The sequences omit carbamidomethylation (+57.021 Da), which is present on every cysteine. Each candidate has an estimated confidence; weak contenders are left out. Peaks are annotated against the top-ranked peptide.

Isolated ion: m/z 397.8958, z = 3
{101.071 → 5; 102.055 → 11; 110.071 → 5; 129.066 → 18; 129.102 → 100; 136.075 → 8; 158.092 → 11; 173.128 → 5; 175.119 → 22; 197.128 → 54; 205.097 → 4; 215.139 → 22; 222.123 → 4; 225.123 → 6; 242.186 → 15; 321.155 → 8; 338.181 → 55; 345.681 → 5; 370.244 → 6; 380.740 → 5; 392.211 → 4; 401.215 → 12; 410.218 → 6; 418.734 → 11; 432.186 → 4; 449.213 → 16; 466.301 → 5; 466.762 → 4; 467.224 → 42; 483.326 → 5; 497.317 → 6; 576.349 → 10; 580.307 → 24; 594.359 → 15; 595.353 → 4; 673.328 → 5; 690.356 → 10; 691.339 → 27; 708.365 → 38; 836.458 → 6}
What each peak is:
101.071: imm Q
102.055: a1
136.075: imm Y
158.092: y1-NH3
175.119: y1
215.139: a2
225.123: b2-H2O
242.186: LK internal
321.155: y2-NH3
338.181: y2
345.681: y5-H2O²⁺
370.244: LKQ internal
410.218: y6-NH3²⁺
418.734: y6²⁺
449.213: y3-H2O
466.301: b4-H2O
466.762: y7-NH3²⁺
467.224: y3
483.326: ILKQ internal
580.307: y4
594.359: b5-H2O
690.356: y5-H2O
691.339: y5-NH3
708.365: y5
836.458: y6
Ranking:
1. EILKQIEYR, near certain, 99%
PTMs: none; Molecular formula: C54H90N14O16; Monoisotopic mass: 1190.6659 Da; Backbone bonds with an ion: 6 of 8; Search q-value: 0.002; Species: Homo sapiens; Order taken from the database: E1-L3

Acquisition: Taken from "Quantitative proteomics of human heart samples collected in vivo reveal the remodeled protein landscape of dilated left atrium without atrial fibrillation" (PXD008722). Source species: Homo sapiens. Sample conditions: material: right atrium biopsy; clinical group: mitral valve regurgitation; fraction: 12. The enzyme used for digestion was trypsin. Spectra were acquired by HCD fragmentation; the instrument was Q Exactive.